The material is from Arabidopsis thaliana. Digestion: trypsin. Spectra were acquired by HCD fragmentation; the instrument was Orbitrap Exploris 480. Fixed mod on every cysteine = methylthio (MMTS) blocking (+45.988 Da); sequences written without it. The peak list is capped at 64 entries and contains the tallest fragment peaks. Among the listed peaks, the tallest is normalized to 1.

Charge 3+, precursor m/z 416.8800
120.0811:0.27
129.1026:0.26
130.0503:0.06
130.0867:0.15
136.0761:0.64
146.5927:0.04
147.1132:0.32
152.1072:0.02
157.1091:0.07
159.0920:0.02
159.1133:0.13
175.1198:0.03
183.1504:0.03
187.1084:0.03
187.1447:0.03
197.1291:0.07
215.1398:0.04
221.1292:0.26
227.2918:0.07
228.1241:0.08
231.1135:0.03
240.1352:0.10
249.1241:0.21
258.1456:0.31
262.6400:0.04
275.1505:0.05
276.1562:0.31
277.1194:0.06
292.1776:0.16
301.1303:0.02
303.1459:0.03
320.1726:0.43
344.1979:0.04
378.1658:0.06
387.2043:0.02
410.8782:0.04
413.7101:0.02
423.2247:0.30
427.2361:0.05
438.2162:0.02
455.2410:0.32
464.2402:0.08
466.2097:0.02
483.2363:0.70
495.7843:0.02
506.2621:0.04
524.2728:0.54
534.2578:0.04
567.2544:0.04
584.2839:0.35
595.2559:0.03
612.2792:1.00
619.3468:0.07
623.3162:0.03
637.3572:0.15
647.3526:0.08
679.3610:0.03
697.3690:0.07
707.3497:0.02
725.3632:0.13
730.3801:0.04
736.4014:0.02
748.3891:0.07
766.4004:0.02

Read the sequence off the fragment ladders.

The uncharged mass of the precursor at m/z 416.8800 (3+) is 1247.618 Da.

The y series goes from the C-terminus, and its starting value is water plus a proton (19.018):
y1 147.1132: +128.0954 = K
y2 276.1562: +129.0430 = E
y3 423.2247: +147.0685 = F
y4 524.2728: +101.0481 = T
y5 637.3572: +113.0844 = L/I
y6 766.4004: +129.0432 = E
Remaining mass between the last y ion and MH+: 482.23 = a stretch of undetermined residues

b ions read from the N-terminal end; the starting point is a proton (1.007):
b2 320.1726: +319.1653 = a gap (could be R + Y, in either order)
b3 483.2363: +163.0637 = Y
b4 612.2792: +129.0429 = E
b5 725.3632: +113.0840 = L/I

Sequence with mass gaps: <gap 319.1653>YELTFEK. Mass does not tell L from I, so L stands for either.

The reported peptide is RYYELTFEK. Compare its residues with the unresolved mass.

- RY: calculated 319.164, observed 319.1653
Whole peptide: calculated 1247.619 Da, measured 1247.618.

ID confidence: very strong
Ion assignments:
mz,ion
120.0811,Imm-F
129.1026,y1-H2O
130.0867,y1-NH3
136.0761,Imm-Y
147.1132,y1
187.1447,LT-CO internal
197.1291,LT-H2O internal
215.1398,LT internal
221.1292,TF-CO internal
231.1135,TF-H2O internal
249.1241,TF internal
258.1456,y2-H2O
262.6400,y4++
276.1562,y2
277.1194,FE internal
292.1776,a2
303.1459,b2-NH3
320.1726,b2
378.1658,TFE internal
410.8782,p-H2O+++
413.7101,b6++
423.2247,y3
455.2410,a3
466.2097,b3-NH3
483.2363,b3
506.2621,y4-H2O
524.2728,y4
584.2839,a4
595.2559,b4-NH3
612.2792,b4
619.3468,y5-H2O
637.3572,y5
697.3690,a5
707.3497,b5-H2O
725.3632,b5
748.3891,y6-H2O
766.4004,y6